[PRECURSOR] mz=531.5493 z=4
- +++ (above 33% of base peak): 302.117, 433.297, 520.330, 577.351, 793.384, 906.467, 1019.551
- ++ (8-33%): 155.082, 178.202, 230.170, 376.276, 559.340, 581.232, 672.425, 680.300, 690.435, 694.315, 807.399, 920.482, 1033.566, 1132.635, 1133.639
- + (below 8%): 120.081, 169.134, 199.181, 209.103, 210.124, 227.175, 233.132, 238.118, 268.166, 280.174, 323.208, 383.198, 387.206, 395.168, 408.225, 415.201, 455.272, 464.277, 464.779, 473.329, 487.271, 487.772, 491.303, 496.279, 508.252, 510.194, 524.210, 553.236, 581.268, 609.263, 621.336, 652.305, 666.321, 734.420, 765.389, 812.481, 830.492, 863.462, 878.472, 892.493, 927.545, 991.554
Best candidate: VGEGEHAILLLPGM[Oxidation]LGSGK[TMT6plex]
Confidence in the match: 55%
Other candidates: VGEGEHAILLLP[Oxidation]GMLGSGK[TMT6plex] (prob. 40%)
Positional isomers that this scan does not fully resolve.
Protein match: Serine hydrolase BPHL (Bphl, Q8R164)
Neutral mass: 2122.168 Da
Marked peaks, assuming the first: 155.082 [PG internal], 199.181 [IL-CO internal], 209.103 [HA internal], 227.175 [IL internal], 230.170 [cleaved tag], 268.166 [LPG internal], 280.174 [y4-H2O++], 302.117 [PGM[Oxidation] internal], 376.276 [y1], 395.168 [GEHA internal], 415.201 [LPGM[Oxidation] internal], 433.297 [y2], 464.277 [y8-CH4SO++], 464.779 [y8-CH4SO++ 13C], 487.271 [y8-H2O++], 496.279 [y8++], 520.330 [y3], 559.340 [y4-H2O], 577.351 [y4], 581.268 [a6], 609.263 [b6], 652.305 [a7], 672.425 [y5-H2O], 680.300 [b7], 690.435 [y5], 765.389 [a8], 793.384 [b8], 830.492 [y7-CH4SO], 878.472 [a9], 906.467 [b9], 927.545 [y8-CH4SO], 991.554 [y8], 1019.551 [b10], 1132.635 [b11], 1133.639 [b11 13C]

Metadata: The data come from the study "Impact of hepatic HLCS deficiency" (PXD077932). The sample material stems from Mus musculus. Liver lysed in 8 M urea/TEAB, digested with LysC and trypsin, TMT 10-plex labelled, basic pH reverse-phase fractionation into 24 fractions, each run 2 h on Easy nLC 1200 with Orbitrap Fusion Lumos, HCD MS2. Sample conditions: run type: fraction series; material: liver; genotype: Hlcs floxed; time: 24 h fasted; tmt mix: eGFP-injected control and iCre-injected Hlcs liver knockout; fraction: 3. The digesting enzyme was trypsin. How were the spectra acquired? On Orbitrap Fusion Lumos, using HCD.